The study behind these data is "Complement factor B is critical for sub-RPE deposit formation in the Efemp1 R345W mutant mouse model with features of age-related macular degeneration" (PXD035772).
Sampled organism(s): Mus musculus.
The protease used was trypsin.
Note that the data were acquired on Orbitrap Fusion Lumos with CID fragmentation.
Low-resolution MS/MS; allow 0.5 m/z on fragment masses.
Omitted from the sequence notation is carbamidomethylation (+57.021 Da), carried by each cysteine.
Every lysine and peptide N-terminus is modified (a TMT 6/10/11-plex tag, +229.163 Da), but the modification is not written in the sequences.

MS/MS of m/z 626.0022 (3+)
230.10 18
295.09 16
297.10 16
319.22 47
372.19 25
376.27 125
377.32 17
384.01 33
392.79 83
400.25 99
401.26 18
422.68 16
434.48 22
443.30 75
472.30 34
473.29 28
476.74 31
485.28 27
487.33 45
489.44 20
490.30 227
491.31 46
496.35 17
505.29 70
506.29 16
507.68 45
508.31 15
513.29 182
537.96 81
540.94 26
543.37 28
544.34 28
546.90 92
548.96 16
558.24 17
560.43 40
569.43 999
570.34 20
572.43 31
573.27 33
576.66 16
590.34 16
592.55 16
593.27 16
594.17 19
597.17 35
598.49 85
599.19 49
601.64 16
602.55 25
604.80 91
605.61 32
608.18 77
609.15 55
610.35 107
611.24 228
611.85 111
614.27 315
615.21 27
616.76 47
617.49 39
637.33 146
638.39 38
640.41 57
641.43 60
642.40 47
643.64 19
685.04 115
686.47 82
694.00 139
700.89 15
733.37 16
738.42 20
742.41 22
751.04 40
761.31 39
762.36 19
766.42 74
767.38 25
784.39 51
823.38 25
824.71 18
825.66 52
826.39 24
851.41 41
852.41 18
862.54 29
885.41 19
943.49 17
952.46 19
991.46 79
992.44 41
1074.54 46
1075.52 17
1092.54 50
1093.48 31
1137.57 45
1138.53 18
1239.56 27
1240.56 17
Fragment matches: y1 +K = 376.27, y3 +NF = 637.33, y4 +T = 738.42, y7++ +EM(ox)E = 572.43, b2 +LG = 400.25, b6 = 862.54, b8++ +M(ox)E = 569.43, b9 +T = 1239.56, b11++ +NF = 751.04, b9-H2O++ = 611.24, a2 = 372.19, y1 13C = 377.32, b2 13C = 401.26, y3 13C = 638.39, b9 13C = 1240.56
Peptide matches:
  LGVFSEM(ox)ETNFK - likely, 65%
  LGVFSEM(ox)ETFNK - long shot, 20%
Neutral mass: 1874.985 Da